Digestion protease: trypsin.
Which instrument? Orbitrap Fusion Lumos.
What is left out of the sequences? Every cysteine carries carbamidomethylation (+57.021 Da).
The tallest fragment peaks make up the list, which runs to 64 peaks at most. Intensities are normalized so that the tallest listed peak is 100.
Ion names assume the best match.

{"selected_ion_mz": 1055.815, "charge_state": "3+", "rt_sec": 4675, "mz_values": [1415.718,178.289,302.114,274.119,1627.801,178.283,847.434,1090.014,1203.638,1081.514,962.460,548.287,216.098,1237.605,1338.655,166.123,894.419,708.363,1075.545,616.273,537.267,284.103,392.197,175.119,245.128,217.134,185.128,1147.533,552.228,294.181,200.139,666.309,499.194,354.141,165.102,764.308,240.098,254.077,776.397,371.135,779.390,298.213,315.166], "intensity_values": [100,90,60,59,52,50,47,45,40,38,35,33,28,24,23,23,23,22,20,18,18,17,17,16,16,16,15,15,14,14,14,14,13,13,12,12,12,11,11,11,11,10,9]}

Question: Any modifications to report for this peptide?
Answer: None to report.

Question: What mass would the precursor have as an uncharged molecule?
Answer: 3164.423 Da [(m/z − 1.00728) × 3].

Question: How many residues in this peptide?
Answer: 26 residues in total.

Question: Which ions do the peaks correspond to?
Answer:
- 175.119: y1 +R
- 548.287: y4 +ELM
- 776.397: y6 +LD
- 847.434: y7 +A
- 962.460: y8 +D
- 1075.545: y9 +I
- 1203.638: y10 +K
- 1415.718: y12 +PD
- 708.363: y12^2
- 1627.801: y14 +PD
- 894.419: y15^2 +C
- 1090.014: y18^2 +PFF
- 302.114: b2 +DW
- 616.273: b5 +SQV
- 284.103: b2-H2O
- 371.135: b3-H2O
- 499.194: b4-H2O
- 274.119: a2
- 185.128: AL internal
- 216.098: SQ internal
- 217.134: PF-CO internal
- 245.128: PF internal
- 315.166: SQV internal
- 392.197: PFF internal
- 552.228: PFFC internal
- 764.308: PFFCPD internal

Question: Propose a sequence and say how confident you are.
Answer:
- DWSQVEQNPFFCPDPDKIDALDELMR - confident, 99%